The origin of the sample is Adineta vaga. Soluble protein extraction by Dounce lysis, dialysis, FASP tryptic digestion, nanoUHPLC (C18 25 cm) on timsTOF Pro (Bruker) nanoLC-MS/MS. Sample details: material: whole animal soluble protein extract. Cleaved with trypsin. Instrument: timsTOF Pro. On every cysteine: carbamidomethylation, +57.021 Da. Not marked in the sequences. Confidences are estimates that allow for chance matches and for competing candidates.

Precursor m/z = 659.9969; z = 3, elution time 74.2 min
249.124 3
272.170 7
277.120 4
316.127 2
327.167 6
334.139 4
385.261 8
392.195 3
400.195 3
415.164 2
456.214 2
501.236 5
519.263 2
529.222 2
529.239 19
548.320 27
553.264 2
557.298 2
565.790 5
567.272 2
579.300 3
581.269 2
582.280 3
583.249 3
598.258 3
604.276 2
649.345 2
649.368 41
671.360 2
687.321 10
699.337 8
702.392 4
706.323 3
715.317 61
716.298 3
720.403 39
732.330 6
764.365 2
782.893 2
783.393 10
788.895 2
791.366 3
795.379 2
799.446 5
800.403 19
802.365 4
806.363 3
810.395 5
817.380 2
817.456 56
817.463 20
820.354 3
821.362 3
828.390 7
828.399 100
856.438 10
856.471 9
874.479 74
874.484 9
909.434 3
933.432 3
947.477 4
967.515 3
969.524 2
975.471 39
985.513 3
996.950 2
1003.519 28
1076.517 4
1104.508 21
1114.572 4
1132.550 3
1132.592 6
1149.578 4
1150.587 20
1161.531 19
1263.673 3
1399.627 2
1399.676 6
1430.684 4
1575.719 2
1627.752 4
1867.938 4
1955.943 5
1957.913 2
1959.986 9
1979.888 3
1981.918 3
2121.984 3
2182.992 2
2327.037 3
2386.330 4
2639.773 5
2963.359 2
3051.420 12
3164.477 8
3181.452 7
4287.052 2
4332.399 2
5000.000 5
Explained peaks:
m/z 272.170: y2
m/z 385.261: y3
m/z 548.320: y4
m/z 649.368: y5
m/z 720.403: y6
m/z 817.456: y7
m/z 874.479: y8
m/z 1003.519: y9
m/z 1150.587: y10
m/z 1263.673: y11
m/z 400.195: b4
m/z 529.239: b5
m/z 715.317: b6
m/z 828.399: b7
m/z 975.471: b8
m/z 1104.508: b9
m/z 1161.531: b10
m/z 581.269: b10²⁺
m/z 1430.684: b13
m/z 702.392: y6-H2O
m/z 799.446: y7-H2O
m/z 856.471: y8-H2O
m/z 985.513: y9-H2O
m/z 810.395: b7-H2O
m/z 1575.719: b14-H2O
m/z 687.321: a6
m/z 800.403: a7
m/z 947.477: a8
m/z 1076.517: a9
m/z 249.124: internal FE-CO
m/z 277.120: internal FE
m/z 316.127: internal EW
m/z 327.167: internal GPAT
m/z 334.139: internal FEG
Leading candidate: RAGDEWLFEGPATYIPR
Chance of being right: 99%
Mods: none
Molecular formula: C91H132N24O26
Precursor mass error: -2.8 ppm
Intensity explained: 71%
Cleavages seen: 12 of 16
Residues whose order the peaks leave open: R1-D4, P16-R17